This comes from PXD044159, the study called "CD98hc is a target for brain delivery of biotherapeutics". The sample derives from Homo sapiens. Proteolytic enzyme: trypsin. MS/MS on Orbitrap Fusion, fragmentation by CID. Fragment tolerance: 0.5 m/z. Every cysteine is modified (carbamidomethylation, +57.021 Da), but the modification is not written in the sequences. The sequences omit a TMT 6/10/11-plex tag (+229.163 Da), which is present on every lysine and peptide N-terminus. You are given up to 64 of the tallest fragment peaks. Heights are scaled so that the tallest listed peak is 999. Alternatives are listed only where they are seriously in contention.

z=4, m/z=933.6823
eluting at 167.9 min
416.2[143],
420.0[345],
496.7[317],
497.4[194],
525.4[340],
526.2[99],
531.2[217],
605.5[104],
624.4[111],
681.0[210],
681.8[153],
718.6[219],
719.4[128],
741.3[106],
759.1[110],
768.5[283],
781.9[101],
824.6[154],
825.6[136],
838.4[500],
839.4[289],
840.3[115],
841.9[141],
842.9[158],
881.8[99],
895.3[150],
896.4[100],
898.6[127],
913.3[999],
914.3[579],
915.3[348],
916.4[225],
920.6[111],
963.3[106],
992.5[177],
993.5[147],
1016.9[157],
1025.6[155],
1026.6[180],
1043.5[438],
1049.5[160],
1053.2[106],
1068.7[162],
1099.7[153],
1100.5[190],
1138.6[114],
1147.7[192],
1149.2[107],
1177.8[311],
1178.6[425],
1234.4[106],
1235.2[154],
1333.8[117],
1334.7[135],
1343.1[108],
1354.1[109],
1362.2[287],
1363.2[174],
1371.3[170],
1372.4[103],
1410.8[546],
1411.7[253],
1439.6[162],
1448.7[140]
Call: YLCSCPPGTLGVLCEINEDDCGPGPPLDSGPR
Certainty: near certain
Other possibilities: n/a
Precursor mass error: +1.7 ppm | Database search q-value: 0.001 | From protein: Neurogenic locus notch homolog protein 3 (NOTCH3, Q9UM47) | Measured neutral mass: 3730.700 Da | Order taken from the database: Y1-C5, P6-T9, L13-C14, N17-E18, D19-C21, P23-G24, P26-L27, S29-R32
Fragment matches: 416.2 y_4+ | 420.0 y_8++ | 496.7 y_10++ | 525.4 y_11++ | 531.2 y_5+ | 741.3 y_7+ | 838.4 y_8+ | 839.4 y_8+ 13C | 841.9 y_16++ | 895.3 y_9+ or b_5-H2O+ | 898.6 y_17++ | 913.3 b_5+ | 914.3 b_5+ 13C | 963.3 y_18++ | 992.5 y_10+ | 1025.6 b_16++ | 1049.5 y_11+ | 1099.7 y_20++ | 1149.2 y_21++ | 1177.8 y_22++ | 1234.4 y_23++ | 1439.6 y_14+